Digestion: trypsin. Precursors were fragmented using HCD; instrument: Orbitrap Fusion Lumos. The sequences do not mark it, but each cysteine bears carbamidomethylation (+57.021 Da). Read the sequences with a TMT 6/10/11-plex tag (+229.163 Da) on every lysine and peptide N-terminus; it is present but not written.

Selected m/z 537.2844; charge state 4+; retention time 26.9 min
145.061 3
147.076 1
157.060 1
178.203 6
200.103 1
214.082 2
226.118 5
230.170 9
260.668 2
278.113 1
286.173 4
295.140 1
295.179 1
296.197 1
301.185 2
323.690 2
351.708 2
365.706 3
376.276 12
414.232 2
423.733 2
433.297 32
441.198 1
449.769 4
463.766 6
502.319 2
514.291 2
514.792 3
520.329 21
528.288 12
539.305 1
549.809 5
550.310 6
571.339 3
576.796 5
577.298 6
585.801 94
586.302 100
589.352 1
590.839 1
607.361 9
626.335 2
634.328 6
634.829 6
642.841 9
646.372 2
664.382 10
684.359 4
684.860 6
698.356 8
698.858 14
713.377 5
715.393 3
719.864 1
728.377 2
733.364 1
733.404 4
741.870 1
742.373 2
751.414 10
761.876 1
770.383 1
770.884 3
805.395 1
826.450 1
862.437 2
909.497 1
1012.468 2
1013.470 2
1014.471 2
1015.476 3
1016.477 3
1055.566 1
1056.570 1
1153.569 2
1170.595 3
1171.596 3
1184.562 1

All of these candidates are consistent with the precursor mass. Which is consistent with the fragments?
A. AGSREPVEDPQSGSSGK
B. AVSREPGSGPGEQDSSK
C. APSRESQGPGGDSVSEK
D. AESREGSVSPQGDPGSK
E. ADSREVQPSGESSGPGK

Option A, AGSREPVEDPQSGSSGK. Matched b and y ions per candidate: 19 for A, 2 for B, 1 for C, 3 for D and 2 for E.

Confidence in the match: 0.99
Ions assigned:
376.276: y(1)
433.297: y(2)
520.329: y(3)
260.668: y(3)^2
607.361: y(4)
664.382: y(5)
751.414: y(6)
301.185: b(4)^2
365.706: b(5)^2
414.232: b(6)^2
463.766: b(7)^2
1055.566: b(8)
528.288: b(8)^2
1170.595: b(9)
585.801: b(9)^2
634.328: b(10)^2
698.356: b(11)^2
741.870: b(12)^2
770.383: b(13)^2
502.319: y(3)-H2O
589.352: y(4)-H2O
295.179: y(4)-H2O^2
646.372: y(5)-H2O
323.690: y(5)-H2O^2
733.404: y(6)-H2O
713.377: b(5)-NH3
909.497: b(7)-NH3
1153.569: b(9)-NH3
576.796: b(9)-H2O^2
733.364: b(12)-NH3^2
761.876: b(13)-NH3^2
145.061: int. GS
226.118: int. PQ
441.198: int. PVED
230.170: cleaved tag
577.298: b(9)-H2O^2 13C
586.302: b(9)^2 13C
634.829: b(10)^2 13C
698.858: b(11)^2 13C
1171.596: b(9) 13C